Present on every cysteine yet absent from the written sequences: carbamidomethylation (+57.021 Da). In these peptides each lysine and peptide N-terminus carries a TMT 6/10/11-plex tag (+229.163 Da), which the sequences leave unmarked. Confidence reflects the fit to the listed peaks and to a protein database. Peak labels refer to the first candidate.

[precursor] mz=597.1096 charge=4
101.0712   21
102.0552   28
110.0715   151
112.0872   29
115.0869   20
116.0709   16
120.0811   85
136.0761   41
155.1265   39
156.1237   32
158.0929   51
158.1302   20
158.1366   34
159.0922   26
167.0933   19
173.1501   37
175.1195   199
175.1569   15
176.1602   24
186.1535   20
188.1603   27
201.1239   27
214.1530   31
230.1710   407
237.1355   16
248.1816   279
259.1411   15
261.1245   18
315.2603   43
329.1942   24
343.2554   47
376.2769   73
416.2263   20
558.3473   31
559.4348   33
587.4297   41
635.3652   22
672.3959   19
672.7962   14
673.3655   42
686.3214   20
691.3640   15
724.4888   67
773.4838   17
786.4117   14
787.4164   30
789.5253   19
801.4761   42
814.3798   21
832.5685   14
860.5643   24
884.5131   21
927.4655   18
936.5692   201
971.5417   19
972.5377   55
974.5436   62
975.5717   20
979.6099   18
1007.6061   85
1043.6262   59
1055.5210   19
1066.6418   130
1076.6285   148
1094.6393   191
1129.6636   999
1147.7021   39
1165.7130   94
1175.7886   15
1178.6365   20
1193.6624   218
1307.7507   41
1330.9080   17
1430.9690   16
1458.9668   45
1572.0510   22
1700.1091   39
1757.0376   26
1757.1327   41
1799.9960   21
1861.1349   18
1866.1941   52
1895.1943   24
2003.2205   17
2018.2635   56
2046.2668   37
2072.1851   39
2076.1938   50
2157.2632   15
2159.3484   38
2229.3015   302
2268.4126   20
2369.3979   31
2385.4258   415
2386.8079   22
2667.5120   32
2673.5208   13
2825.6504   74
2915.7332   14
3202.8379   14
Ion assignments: [(175.12, "y1 +R"), (686.32, "y5"), (814.38, "y6 +Q"), (927.47, "y7 +L"), (1055.52, "y8 +Q"), (587.43, "b1 +K"), (789.53, "b3 +TT"), (860.56, "b4 +A"), (1330.91, "b6 +LK"), (1458.97, "b7 +Q"), (1572.05, "b8 +L"), (1700.11, "b9 +Q"), (1757.13, "b10 +G"), (158.09, "y1-NH3"), (559.43, "a1"), (832.57, "a4"), (1430.97, "a7"), (2385.43, "p"), (101.07, "imm. Q"), (110.07, "imm. H"), (112.09, "imm. R-NH3"), (159.09, "imm. W"), (230.17, "tag ion")]
Ranking:
1. KTTALKQLQGHMWR (prob. 90%)
Elemental formula: C99[13C]12H184N27[15N]3O25S | Calculated monoisotopic mass: 2384.4083 Da | Intensity explained: 26% | Bond coverage: 9 of 13 | Source protein: Enolase-phosphatase E1 (ENOPH1, Q9UHY7) | Residues the ladder does not order: L5-K6, H11-W13

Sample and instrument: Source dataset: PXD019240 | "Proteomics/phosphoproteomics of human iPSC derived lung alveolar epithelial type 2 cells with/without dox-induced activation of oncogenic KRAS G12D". Sample: Homo sapiens. Conditions of this sample: strain: iPSC line with NKX2-1 GFP and SFTPC tdTomato reporters; material: iPSC-derived alveolar epithelial type 2 cells; genotype: doxycycline-inducible KRAS G12D in AAVS1; extract: whole proteome; tmt mix: doxycycline vs vehicle. The digest was prepared with trypsin. Instrument | Q Exactive HF-X. Fragments with a clear isotope pattern were recalculated as singly charged ions.